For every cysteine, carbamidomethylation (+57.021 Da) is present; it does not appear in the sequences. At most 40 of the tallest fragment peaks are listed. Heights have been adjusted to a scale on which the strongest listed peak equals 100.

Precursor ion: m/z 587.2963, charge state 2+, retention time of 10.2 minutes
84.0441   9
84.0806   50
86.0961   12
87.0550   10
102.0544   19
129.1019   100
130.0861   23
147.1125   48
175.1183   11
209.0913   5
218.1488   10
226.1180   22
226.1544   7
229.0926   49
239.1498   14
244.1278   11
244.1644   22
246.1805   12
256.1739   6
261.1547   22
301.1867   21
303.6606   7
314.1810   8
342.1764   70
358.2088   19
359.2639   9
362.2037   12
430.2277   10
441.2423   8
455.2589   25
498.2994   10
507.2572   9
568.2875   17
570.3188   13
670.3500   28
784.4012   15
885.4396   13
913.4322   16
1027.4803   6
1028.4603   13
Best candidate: VRIEGDNENK 99%
Modifications: none | Molecular formula: C47H80N16O19 | Error: -0.4 ppm | Bond coverage: 6 of 9 | Protein: RNA-binding protein FXR1 (FXR1, P51114) | Neutral mass: 1172.578 Da | Order not fixed by the main ion series: V1-R2, I3-E4, G5-D6
Peak annotations:
immonium E-H2O 84.0441
immonium K-NH3 84.0806
immonium L/I 86.0961
immonium N 87.0550
immonium E 102.0544
y1-H2O 129.1019
y1-NH3 130.0861
y1 147.1125
b2-NH3 239.1498
y2-NH3 244.1278
b2 256.1739
y2 261.1547
b4 498.2994
b6 670.3500
b7 784.4012
a8 885.4396
b8 913.4322
b9 1027.4803

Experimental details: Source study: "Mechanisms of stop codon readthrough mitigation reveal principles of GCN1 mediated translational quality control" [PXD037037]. Species listed for the study: Caenorhabditis elegans and Homo sapiens. Digestion of the proteins employed trypsin. The mass spectrometer used was Q Exactive HF, with HCD as the fragmentation method.